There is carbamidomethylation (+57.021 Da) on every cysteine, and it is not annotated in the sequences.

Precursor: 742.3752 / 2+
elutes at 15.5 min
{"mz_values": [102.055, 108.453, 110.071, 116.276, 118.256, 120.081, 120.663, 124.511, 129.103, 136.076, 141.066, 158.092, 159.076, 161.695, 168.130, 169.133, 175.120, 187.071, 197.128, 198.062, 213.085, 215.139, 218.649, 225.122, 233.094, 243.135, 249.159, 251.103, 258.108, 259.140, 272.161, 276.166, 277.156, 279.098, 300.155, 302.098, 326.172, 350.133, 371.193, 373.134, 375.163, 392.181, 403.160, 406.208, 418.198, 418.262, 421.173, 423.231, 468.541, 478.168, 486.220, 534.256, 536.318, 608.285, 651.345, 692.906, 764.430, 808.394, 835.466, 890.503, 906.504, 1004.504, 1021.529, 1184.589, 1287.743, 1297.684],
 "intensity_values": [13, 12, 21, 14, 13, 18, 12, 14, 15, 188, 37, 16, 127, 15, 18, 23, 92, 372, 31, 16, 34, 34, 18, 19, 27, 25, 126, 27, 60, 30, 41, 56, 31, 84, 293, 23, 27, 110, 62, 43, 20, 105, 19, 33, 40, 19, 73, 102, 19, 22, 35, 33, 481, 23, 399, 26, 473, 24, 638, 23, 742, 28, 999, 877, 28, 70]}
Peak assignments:
175.120 → y1 +R
276.166 → y2 +T
423.231 → y3 +F
536.318 → y4 +L
651.345 → y5 +D
764.430 → y6 +I
835.466 → y7 +A
906.504 → y8 +A
1021.529 → y9 +D
1184.589 → y10 +Y
1297.684 → y11 +I
187.071 → b2 +GE
300.155 → b3 +I
158.092 → y1-NH3
259.140 → y2-NH3
406.208 → y3-NH3
1004.504 → y9-NH3
159.076 → a2
272.161 → a3
215.139 → int(EI-CO)
225.122 → int(EI-H2O)
243.135 → int(EI)
249.159 → int(IY-CO)
251.103 → int(YD-CO)
258.108 → int(DAA)
277.156 → int(IY)
279.098 → int(YD)
350.133 → int(YDA)
371.193 → int(DAAI)
392.181 → int(IYD)
421.173 → int(YDAA)
102.055 → imm. E
120.081 → imm. F
136.076 → imm. Y
Candidate: GEIYDAAIDLFTR
Chance of being right: 0.99
Alternative assignments: none
Modifications: none
Chemical formula: C67H102N16O22
Error: +0.3 ppm
Explained intensity: 90%
Bonds covered: 11 of 12
Order not fixed by the main ion series: G1-E2

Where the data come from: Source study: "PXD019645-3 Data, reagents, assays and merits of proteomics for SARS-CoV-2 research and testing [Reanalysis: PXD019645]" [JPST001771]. Conditions of this sample: material: cells. Digest: trypsin. Recorded on Orbitrap Fusion Lumos.